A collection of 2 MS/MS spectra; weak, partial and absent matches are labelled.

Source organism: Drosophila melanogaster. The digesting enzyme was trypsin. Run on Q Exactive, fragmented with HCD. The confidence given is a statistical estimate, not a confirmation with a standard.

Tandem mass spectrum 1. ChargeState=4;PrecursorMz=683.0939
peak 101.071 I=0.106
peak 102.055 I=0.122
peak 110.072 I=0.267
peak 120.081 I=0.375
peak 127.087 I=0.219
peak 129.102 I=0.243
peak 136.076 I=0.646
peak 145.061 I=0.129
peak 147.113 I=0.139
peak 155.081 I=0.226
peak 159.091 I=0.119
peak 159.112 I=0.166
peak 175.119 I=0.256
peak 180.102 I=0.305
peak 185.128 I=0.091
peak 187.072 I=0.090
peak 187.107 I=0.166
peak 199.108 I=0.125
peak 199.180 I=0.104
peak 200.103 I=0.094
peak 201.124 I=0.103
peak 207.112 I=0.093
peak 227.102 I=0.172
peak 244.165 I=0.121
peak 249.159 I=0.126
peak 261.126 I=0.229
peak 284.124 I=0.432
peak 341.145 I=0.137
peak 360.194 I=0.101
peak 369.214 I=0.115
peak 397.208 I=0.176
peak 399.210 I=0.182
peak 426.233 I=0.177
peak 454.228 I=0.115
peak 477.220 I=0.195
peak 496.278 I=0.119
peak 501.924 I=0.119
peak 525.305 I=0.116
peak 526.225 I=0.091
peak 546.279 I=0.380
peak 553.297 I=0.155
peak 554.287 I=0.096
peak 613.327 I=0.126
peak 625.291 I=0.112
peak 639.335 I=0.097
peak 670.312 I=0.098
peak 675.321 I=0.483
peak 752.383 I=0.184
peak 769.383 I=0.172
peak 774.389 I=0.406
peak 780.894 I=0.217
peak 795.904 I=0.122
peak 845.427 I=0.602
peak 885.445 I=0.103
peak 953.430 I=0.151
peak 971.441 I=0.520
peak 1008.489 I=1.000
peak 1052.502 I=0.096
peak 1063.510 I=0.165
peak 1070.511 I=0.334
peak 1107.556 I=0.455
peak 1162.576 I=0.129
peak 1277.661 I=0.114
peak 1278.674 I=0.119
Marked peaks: {"y1 +R": 175.119, "y3 +SH": 399.210, "y4 +F": 546.279, "y5 +E": 675.321, "y6 +V": 774.389, "y7 +A": 845.427, "y8 +Y": 1008.489, "y9 +V": 1107.556, "y9²⁺": 554.287, "y11 +GL": 1277.661, "y11²⁺": 639.335, "y13²⁺ +PE": 752.383, "y13³⁺": 501.924, "y14²⁺ +G": 780.894, "b2 +SG": 145.061, "b7": 670.312, "b8 +V": 769.383, "b10 +SD": 971.441, "b11 +V": 1070.511, "b10-H2O": 953.430, "b10-H2O²⁺": 477.220, "b11-H2O": 1052.502, "int GP-CO": 127.087, "int GP": 155.081, "int VS-CO": 159.112, "int EG": 187.072, "int VS": 187.107, "int PE-CO": 199.108, "int TV": 201.124, "int PE": 227.102, "int GPE": 284.124, "int GPEG": 341.145, "int PEGL": 397.208, "int PEGLV": 496.278, "immonium E": 102.055, "immonium H": 110.072, "immonium F": 120.081, "immonium Y": 136.076, "y11 isotope": 1278.674}
Peptide call: SGTTVSHVSDVVGPEGLVYAVEFSHR 99%
Modified residues: none
Mass error: +0.3 ppm
Organism: Drosophila melanogaster

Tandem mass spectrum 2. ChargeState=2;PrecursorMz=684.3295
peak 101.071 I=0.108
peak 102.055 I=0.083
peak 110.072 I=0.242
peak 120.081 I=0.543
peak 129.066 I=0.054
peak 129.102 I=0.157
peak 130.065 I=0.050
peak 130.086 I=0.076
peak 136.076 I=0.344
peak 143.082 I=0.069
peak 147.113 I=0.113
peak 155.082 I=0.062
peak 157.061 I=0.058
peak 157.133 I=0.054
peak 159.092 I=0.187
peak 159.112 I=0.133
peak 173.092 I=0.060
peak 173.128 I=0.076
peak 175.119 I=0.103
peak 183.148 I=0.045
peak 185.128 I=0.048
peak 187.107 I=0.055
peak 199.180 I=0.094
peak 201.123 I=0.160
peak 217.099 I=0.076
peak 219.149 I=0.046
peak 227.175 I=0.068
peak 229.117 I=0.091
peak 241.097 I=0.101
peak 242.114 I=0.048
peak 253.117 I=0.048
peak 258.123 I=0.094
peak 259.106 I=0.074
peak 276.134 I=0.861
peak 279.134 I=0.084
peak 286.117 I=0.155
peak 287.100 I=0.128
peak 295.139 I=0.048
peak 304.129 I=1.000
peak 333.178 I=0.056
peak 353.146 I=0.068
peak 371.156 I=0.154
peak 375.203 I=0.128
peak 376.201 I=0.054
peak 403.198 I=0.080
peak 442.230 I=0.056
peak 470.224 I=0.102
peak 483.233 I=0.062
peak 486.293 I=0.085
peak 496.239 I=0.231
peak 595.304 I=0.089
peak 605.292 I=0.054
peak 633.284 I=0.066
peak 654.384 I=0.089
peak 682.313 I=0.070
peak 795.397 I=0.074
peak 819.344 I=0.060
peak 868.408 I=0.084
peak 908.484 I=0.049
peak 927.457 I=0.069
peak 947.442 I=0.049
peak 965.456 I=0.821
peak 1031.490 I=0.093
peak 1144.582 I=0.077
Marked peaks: {"y1 +K": 147.113, "y3 +GE": 333.178, "y4 +Y": 496.239, "y5 +V": 595.304, "y8 +GSE": 868.408, "y9 +P": 965.456, "y9²⁺": 483.233, "b1 +[Acetyl]-N": 157.061, "b2 +F": 304.129, "b3 +V": 403.198, "y1-H2O": 129.102, "y1-NH3": 130.086, "y9-H2O": 947.442, "b2-H2O": 286.117, "b2-NH3": 287.100, "a1": 129.066, "a2": 276.134, "a3": 375.203, "int PG": 155.082, "int EV-CO": 201.123, "int EV": 229.117, "int PGS": 242.114, "int PGSE": 371.156, "int PGSEV": 470.224, "int PGSEVY": 633.284, "immonium E": 102.055, "immonium F": 120.081, "immonium Y": 136.076}
Peptide call: [Acetyl]-NFVPGSEVYGEK 80%